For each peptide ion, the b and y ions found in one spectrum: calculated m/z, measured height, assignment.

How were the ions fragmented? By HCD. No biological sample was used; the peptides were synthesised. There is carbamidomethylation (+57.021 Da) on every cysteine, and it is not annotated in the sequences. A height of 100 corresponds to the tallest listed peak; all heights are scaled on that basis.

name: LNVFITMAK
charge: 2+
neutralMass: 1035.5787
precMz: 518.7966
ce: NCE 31
productMz: [147.113, 218.150, 228.134, 327.203, 349.190, 355.699, 405.233, 450.238, 474.271, 563.322, 710.391, 809.459, 819.443, 923.502]
intensity: [7, 15, 100, 13, 17, 1, 1, 40, 2, 54, 77, 55, 2, 28]
ann: ["y1", "y2", "b2", "b3", "y3", "y6^2+", "y7^2+", "y4", "b4", "y5", "y6", "y7", "b7", "y8"]

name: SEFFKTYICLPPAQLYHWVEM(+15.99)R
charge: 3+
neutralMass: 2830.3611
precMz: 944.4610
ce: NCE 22
productMz: [175.119, 217.082, 322.154, 364.150, 511.219, 575.279, 639.308, 639.314, 736.345, 740.361, 771.880, 828.422, 841.916, 873.404, 903.425, 908.437, 964.979, 1016.509, 1036.467, 1046.511, 1097.035, 1149.551, 1161.082, 1176.539, 1255.614, 1277.609, 1289.623, 1445.699, 1542.752]
intensity: [3, 7, 8, 21, 14, 4, 13, 13, 10, 20, 100, 12, 5, 11, 14, 33, 23, 15, 7, 37, 59, 10, 11, 7, 12, 6, 31, 9, 10]
ann: ["y1", "b2", "y2", "b3", "b4", "y8^2+", "y9^2+", "b5", "y5", "b6", "y12^2+", "y13^2+", "b14^2+", "y6", "b7", "y14^2+", "y15^2+", "b8", "y7", "y16^2+", "y17^2+", "y8", "y18^2+", "b9", "b20^2+", "y9", "b10", "y11", "y12"]

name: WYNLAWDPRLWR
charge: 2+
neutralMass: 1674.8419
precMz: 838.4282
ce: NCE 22
productMz: [175.119, 361.198, 464.193, 577.277, 648.314, 727.436, 834.393, 842.463, 949.420, 1028.542, 1501.738]
intensity: [3, 1, 2, 3, 9, 100, 4, 3, 58, 2, 2]
ann: ["y1", "y2", "b3", "b4", "b5", "y5", "b6", "y6", "b7", "y7", "b11"]

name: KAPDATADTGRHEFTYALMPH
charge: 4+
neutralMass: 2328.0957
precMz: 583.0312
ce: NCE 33
productMz: [156.077, 200.139, 249.131, 253.130, 284.649, 292.656, 297.192, 328.174, 366.181, 384.170, 407.871, 412.219, 416.705, 436.211, 450.885, 483.256, 497.254, 499.908, 520.586, 533.590, 542.773, 554.760, 568.291, 582.607, 584.304, 587.945, 611.302, 611.624, 616.290, 623.290, 649.318, 655.341, 675.823, 678.311, 710.662, 729.851, 731.354, 734.341, 749.358, 770.368, 780.375, 799.882, 832.402, 837.888, 873.407, 881.413, 916.932, 923.931, 959.449, 973.474, 979.471, 1016.963]
intensity: [48, 9, 2, 100, 1, 1, 1, 1, 1, 11, 1, 4, 1, 1, 6, 4, 8, 3, 1, 3, 1, 1, 13, 1, 3, 2, 5, 2, 1, 1, 1, 1, 7, 3, 3, 1, 5, 1, 3, 3, 2, 5, 2, 1, 2, 2, 3, 1, 1, 1, 1, 1]
ann: ["y1", "b2", "y4^2+", "y2", "y5^2+", "b6^2+", "b3", "b7^2+", "y6^2+", "y3", "b12^3+", "b4", "y7^2+", "b9^2+", "b13^3+", "b5", "y4", "b14^3+", "y13^3+", "b15^3+", "b11^2+", "y9^2+", "y5", "y15^3+", "b6", "b16^3+", "b12^2+", "b17^3+", "y16^3+", "y10^2+", "b18^3+", "b7", "b13^2+", "y18^3+", "y19^3+", "y12^2+", "y6", "y20^3+", "b14^2+", "b8", "y13^2+", "b15^2+", "y7", "y14^2+", "y15^2+", "b16^2+", "b17^2+", "y16^2+", "y17^2+", "b18^2+", "y8", "y18^2+"]

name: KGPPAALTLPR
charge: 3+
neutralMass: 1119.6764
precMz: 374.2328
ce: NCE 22
productMz: [136.589, 175.119, 186.124, 190.618, 193.132, 226.137, 243.655, 261.655, 272.172, 283.176, 300.197, 318.197, 368.721, 380.229, 385.256, 451.266, 468.287, 486.303, 522.303, 599.388, 635.388, 670.425, 736.435, 741.462, 838.515, 849.519]
intensity: [1, 4, 1, 4, 2, 1, 4, 4, 34, 2, 6, 1, 3, 3, 27, 29, 2, 100, 86, 17, 16, 5, 5, 1, 1, 1]
ann: ["y2^2+", "y1", "b2", "b4^2+", "y3^2+", "b5^2+", "y4^2+", "b6^2+", "y2", "b3", "y5^2+", "b7^2+", "b8^2+", "b4", "y3", "b5", "y9^2+", "y4", "b6", "y5", "b7", "y6", "b8", "y7", "y8", "b9"]

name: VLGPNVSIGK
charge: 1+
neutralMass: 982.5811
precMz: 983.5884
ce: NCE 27
productMz: [204.134, 317.218, 404.250, 481.277, 503.319, 580.345, 617.362, 667.377, 714.414, 771.436, 780.461, 837.483, 884.520]
intensity: [2, 4, 33, 19, 13, 44, 3, 30, 30, 100, 39, 26, 13]
ann: ["y2", "y3", "y4", "b5", "y5", "b6", "y6", "b7", "y7", "y8", "b8", "b9", "y9"]

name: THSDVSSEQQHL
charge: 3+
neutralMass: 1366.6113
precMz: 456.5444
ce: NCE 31
productMz: [239.114, 269.161, 314.140, 326.146, 397.219, 441.173, 540.241, 654.321, 741.353]
intensity: [91, 79, 14, 14, 18, 100, 64, 18, 27]
ann: ["b2", "y2", "b6^2+", "b3", "y3", "b4", "b5", "y5", "y6"]

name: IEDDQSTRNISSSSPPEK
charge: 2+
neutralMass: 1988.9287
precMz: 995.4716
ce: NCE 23
productMz: [470.261, 759.381, 816.895, 818.389, 874.408, 922.419, 1172.554, 1259.586, 1346.618, 1433.650, 1520.682]
intensity: [85, 100, 81, 16, 50, 25, 13, 9, 9, 24, 96]
ann: ["y4", "y14^2+", "y15^2+", "y8", "y16^2+", "b17^2+", "b10", "b11", "b12", "b13", "b14"]

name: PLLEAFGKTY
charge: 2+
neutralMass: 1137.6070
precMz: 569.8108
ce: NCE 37
productMz: [182.081, 211.144, 283.129, 308.160, 324.228, 411.224, 453.271, 468.245, 479.274, 524.308, 615.314, 671.376, 686.351, 728.398, 815.393, 856.493, 928.477, 1041.562]
intensity: [29, 100, 24, 1, 20, 19, 15, 21, 1, 10, 15, 2, 13, 1, 9, 1, 11, 4]
ann: ["y1", "b2", "y2", "y5^2+", "b3", "y3", "b4", "y4", "b9^2+", "b5", "y5", "b6", "y6", "b7", "y7", "b8", "y8", "y9"]

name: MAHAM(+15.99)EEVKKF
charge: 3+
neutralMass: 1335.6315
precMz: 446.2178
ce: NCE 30
productMz: [166.086, 203.085, 261.176, 279.612, 294.181, 325.697, 340.144, 344.133, 390.219, 408.654, 411.181, 422.276, 463.736, 499.255, 521.345, 558.216, 567.784, 586.284, 603.303, 650.387, 687.259, 779.430, 816.302, 915.370, 926.465, 997.502]
intensity: [62, 29, 44, 4, 96, 8, 47, 8, 6, 7, 23, 46, 16, 45, 32, 21, 100, 19, 74, 14, 28, 15, 20, 8, 6, 16]
ann: ["y1", "b2", "y4^2+", "b5^2+", "y2", "y5^2+", "b3", "b6^2+", "y6^2+", "b7^2+", "b4", "y3", "y7^2+", "y8^2+", "y4", "b5", "y9^2+", "b10^2+", "y10^2+", "y5", "b6", "y6", "b7", "b8", "y7", "y8"]

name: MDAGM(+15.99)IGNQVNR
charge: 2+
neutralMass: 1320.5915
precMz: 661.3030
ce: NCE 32
productMz: [175.119, 247.075, 289.162, 318.112, 375.133, 388.230, 516.289, 522.169, 630.332, 687.353, 800.437, 947.473, 1004.494, 1075.531, 1190.558]
intensity: [34, 30, 23, 6, 4, 10, 4, 6, 6, 100, 51, 11, 14, 4, 5]
ann: ["y1", "b2", "y2", "b3", "b4", "y3", "y4", "b5", "y5", "y6", "y7", "y8", "y9", "y10", "y11"]

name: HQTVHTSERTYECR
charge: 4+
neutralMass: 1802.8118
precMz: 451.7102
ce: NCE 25
productMz: [175.119, 266.125, 302.154, 314.131, 335.150, 352.677, 359.513, 367.172, 393.195, 396.193, 401.180, 442.706, 446.867, 460.715, 464.192, 466.241, 479.889, 490.564, 507.227, 513.572, 543.907, 550.743, 556.258, 601.267, 603.300, 627.255, 669.796, 719.331, 728.303, 769.854]
intensity: [2, 7, 27, 1, 9, 6, 1, 7, 1, 1, 1, 11, 32, 2, 4, 23, 1, 5, 4, 6, 2, 39, 10, 100, 3, 3, 17, 2, 1, 1]
ann: ["y1", "b2", "b5^2+", "y4^2+", "y2", "b6^2+", "b9^3+", "b3", "b10^3+", "b7^2+", "y9^3+", "y6^2+", "y10^3+", "b8^2+", "y3", "b4", "y11^3+", "b12^3+", "y7^2+", "y12^3+", "b13^3+", "y8^2+", "y13^3+", "y9^2+", "b5", "y4", "y10^2+", "y11^2+", "y5", "y12^2+"]